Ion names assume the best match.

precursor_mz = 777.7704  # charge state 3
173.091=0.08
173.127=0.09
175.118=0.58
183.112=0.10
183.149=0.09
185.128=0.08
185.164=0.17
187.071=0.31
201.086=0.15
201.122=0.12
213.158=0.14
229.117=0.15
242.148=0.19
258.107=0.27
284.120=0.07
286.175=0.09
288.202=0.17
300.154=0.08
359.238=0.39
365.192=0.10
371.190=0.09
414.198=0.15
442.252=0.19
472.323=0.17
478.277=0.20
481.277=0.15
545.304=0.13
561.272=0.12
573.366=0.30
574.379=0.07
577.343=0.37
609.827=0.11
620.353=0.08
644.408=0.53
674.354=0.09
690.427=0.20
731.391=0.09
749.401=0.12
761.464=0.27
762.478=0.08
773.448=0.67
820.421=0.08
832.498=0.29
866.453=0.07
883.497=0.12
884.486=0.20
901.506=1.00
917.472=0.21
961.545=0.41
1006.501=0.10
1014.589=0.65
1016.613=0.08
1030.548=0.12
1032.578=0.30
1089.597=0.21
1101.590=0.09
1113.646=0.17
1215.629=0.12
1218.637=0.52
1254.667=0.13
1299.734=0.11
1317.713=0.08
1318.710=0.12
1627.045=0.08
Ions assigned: y(1) at 175.12; y(2) at 288.20; y(3) at 359.24; y(4) at 472.32; y(5) at 573.37; y(6) at 644.41; y(7) at 773.45; y(8) at 901.51; y(9) at 1014.59; y(10) at 1113.65; y(12) at 1299.73; b(2) at 213.16; b(5) at 478.28; b(6) at 577.34; b(7) at 690.43; b(8) at 761.46; b(9) at 832.50; b(10) at 961.55; b(10)++ at 481.28; b(11) at 1032.58; b(12) at 1089.60; b(12)++ at 545.30; b(13) at 1218.64; b(13)++ at 609.83; b(14) at 1317.71; y(8)-H2O at 883.50; y(8)-NH3 at 884.49; y(8)-H2O++ at 442.25; a(2) at 185.16; int(AT) at 173.09; int(LA) at 185.13; int(GE) at 187.07; int(AE) at 201.09; int(EV-CO) at 201.12; int(EV) at 229.12; int(IQ) at 242.15; int(QE) at 258.11; int(ATL) at 286.18; int(VGAH) at 365.19; int(IQE) at 371.19; b(14) 13C at 1318.71
Best hit: LVGAHVLAAEAGEVIQEATLAIR [firm]
Elemental formula: C103H175N29O32; Precursor mass error: -2.8 ppm; Explained intensity: 82%; Taxon: Nitrospira moscoviensis

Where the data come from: The specimen is from Nitrospira moscoviensis. Experimental condition: run type: fraction series; strain: M-1; genome: NZ_CP011801.1; material: cells; medium: NOB mineral salts medium with nitrite; setting: membrane bioreactor, steady state; extract: soluble protein fraction, high pH reversed-phase fractionated; fraction: high pH fraction 7. Cleavage enzyme: trypsin. The instrument in this experiment was Q Exactive.